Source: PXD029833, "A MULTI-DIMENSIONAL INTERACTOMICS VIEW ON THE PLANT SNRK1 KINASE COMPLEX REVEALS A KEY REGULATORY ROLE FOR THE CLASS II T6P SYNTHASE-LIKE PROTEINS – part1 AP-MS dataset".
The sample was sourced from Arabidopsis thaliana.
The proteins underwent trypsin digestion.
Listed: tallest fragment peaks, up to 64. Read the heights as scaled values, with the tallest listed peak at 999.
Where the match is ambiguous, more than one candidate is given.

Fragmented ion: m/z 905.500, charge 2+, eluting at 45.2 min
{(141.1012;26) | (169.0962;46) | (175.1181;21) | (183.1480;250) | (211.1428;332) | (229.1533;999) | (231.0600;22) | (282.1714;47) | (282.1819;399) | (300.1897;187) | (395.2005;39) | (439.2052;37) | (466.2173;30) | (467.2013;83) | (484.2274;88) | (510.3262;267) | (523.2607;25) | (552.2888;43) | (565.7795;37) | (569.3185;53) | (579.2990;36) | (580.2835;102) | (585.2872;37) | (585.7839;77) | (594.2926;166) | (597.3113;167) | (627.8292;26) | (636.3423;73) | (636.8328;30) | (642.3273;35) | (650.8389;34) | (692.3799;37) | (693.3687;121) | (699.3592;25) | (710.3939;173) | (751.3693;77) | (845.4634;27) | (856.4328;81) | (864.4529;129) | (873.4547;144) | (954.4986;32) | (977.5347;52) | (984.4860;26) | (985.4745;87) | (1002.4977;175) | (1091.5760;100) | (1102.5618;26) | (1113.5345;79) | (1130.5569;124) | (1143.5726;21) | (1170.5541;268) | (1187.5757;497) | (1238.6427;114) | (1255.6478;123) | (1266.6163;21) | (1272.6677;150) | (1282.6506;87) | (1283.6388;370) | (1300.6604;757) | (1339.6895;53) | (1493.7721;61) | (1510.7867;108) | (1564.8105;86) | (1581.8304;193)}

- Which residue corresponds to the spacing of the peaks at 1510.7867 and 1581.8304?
  The interval measures 71.0437 and matches alanine (A), residue mass 71.0371.

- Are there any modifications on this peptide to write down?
  The answer is no.

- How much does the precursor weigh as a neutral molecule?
  The expression (m/z − 1.00728) × 2 evaluates to 1808.985 Da.

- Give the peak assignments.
  229.1533 is y2 +PL; 300.1897 is y3 +A; 510.3262 is y5 +PL; 484.2274 is b4; 597.3113 is b5 +I; 710.3939 is b6 +L; 873.4547 is b7 +Y; 1002.4977 is b8 +E; 1130.5569 is b9 +Q; 565.7795 is b9++; 1187.5757 is b10 +G; 594.2926 is b10++; 1300.6604 is b11 +I; 650.8389 is b11++; 699.3592 is b12++ +P; 1510.7867 is b13 +L; 1581.8304 is b14 +A; 211.1428 is y2-H2O; 282.1819 is y3-H2O; 466.2173 is b4-H2O; 467.2013 is b4-NH3; 579.2990 is b5-H2O; 580.2835 is b5-NH3; 692.3799 is b6-H2O; 693.3687 is b6-NH3; 856.4328 is b7-NH3; 984.4860 is b8-H2O; 985.4745 is b8-NH3; 1113.5345 is b9-NH3; 1170.5541 is b10-NH3; 585.2872 is b10-H2O++; 585.7839 is b10-NH3++; 1282.6506 is b11-H2O; 1283.6388 is b11-NH3; 1493.7721 is b13-NH3; 1564.8105 is b14-NH3; 569.3185 is a5; 845.4634 is a7; 1102.5618 is a9; 1272.6677 is a11; 141.1012 is internal AP-CO; 169.0962 is internal AP

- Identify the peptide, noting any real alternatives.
  QAFHILYEQGIPLAPL, 99%

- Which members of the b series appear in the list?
  b4, b5, b6, b7, b8, b9, b10, b11, b12, b13 and b14.

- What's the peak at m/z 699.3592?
  The ion observed at m/z 699.3592 is b12++. It represents the first 12 residues (QAFHILYEQGIP), charge 2+.

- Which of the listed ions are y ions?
  y2, y3 and y5.